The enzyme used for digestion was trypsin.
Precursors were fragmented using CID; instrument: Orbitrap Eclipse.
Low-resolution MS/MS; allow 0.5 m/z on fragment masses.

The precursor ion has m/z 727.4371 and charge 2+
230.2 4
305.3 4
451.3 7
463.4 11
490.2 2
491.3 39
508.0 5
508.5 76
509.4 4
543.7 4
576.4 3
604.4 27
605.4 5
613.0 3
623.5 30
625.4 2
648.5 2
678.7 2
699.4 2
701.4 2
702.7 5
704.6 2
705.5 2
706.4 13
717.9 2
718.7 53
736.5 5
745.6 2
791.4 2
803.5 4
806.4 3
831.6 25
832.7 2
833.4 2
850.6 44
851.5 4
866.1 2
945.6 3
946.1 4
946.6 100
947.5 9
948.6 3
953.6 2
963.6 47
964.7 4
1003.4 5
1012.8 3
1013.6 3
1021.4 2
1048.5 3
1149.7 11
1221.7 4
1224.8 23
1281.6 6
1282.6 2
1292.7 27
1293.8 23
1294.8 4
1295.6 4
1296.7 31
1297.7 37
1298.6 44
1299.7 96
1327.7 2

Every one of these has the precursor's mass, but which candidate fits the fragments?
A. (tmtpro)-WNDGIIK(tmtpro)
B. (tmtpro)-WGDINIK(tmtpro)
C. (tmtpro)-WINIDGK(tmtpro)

Option C, (tmtpro)-WINIDGK(tmtpro). Totals of matched b and y ions: 5 for A, 6 for B and 12 for C.

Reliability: 0.99
Peak labels: 451.3 = y1+, 463.4 = a1+, 491.3 = b1+, 508.5 = y2+, 509.4 = y2+ isotope, 576.4 = a2+, 604.4 = b2+, 623.5 = y3+, 701.4 = b3-NH3+, 718.7 = prec-H2O++, 736.5 = y4+, 803.5 = a4+, 831.6 = b4+, 832.7 = b4+ isotope, 850.6 = y5+, 851.5 = y5+ isotope, 945.6 = y6-H2O+, 946.6 = b5+, 947.5 = b5+ isotope, 963.6 = y6+, 964.7 = y6+ isotope